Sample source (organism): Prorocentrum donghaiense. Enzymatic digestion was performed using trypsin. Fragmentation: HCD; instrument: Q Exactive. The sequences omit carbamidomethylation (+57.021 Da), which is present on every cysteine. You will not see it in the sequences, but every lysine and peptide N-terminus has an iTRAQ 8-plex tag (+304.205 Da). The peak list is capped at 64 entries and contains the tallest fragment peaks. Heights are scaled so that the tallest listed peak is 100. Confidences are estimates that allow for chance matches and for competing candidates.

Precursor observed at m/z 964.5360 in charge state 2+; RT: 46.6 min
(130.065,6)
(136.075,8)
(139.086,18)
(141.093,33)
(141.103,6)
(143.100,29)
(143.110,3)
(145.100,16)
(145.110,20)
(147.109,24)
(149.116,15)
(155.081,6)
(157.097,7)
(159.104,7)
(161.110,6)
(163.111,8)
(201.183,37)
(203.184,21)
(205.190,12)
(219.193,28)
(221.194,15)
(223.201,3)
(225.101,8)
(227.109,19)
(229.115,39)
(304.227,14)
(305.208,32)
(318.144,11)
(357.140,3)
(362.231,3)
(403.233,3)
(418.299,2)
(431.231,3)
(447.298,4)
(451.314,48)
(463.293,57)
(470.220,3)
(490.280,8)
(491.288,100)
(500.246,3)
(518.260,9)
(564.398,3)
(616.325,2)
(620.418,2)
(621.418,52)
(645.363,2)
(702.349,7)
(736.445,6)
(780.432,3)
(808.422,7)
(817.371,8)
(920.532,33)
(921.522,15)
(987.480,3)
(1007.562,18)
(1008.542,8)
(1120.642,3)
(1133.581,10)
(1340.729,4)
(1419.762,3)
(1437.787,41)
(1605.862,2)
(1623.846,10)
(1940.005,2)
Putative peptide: WPGYLSPSDGIK
Match confidence: 99%
Alternative assignments: -
Modified residues: only the fixed ones | Calculated monoisotopic mass: 1927.0665 Da | Precursor error: -4.7 ppm | Explained intensity: 46% | Cleavages seen: 10 of 11 | Measured neutral mass: 1927.057 Da
Marked peaks: 491.288 = b(1); 463.293 = a(1); 621.418 = y(3); 451.314 = y(1); 1437.787 = y(11); 920.532 = y(6); 1007.562 = y(7); 318.144 = int(PGY); 518.260 = int(PGYLS); 136.075 = immonium Y; 1008.542 = b(6); 808.422 = b(4); 736.445 = y(4); 155.081 = int(PG); 1340.729 = y(10); 357.140 = int(PSDG); 1419.762 = y(11)-H2O; 780.432 = a(4); 470.220 = int(PSDGI); 1120.642 = y(8); 564.398 = y(2); 645.363 = b(3)